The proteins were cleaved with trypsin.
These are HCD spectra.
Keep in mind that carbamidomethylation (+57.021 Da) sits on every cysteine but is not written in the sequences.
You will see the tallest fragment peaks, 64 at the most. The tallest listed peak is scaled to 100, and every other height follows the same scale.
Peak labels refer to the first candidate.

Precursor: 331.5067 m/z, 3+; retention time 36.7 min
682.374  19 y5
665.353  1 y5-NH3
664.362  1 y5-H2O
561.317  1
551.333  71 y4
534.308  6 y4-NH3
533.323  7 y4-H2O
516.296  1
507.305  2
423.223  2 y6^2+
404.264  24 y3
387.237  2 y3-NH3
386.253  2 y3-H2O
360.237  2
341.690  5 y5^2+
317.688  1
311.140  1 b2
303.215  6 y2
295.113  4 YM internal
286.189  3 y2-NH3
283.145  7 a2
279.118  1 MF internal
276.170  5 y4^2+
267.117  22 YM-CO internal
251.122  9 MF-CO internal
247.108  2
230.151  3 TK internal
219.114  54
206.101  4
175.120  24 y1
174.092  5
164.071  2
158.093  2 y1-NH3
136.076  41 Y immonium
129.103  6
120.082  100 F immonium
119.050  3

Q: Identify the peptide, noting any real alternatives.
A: FYMFTKR
Assignment confidence: 0.99

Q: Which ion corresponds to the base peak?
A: m/z: 120.082 | Ion: F immonium | Description: the immonium ion of phenylalanine

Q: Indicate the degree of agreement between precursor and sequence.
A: We calculate m/z 331.5056, so the error is +3.3 ppm.

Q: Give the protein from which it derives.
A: Peptidylprolyl isomerase domain and WD repeat-containing protein 1 (PPWD1, Q96BP3), residues 448 to 454.

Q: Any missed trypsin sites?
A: Yes, 1: after K6.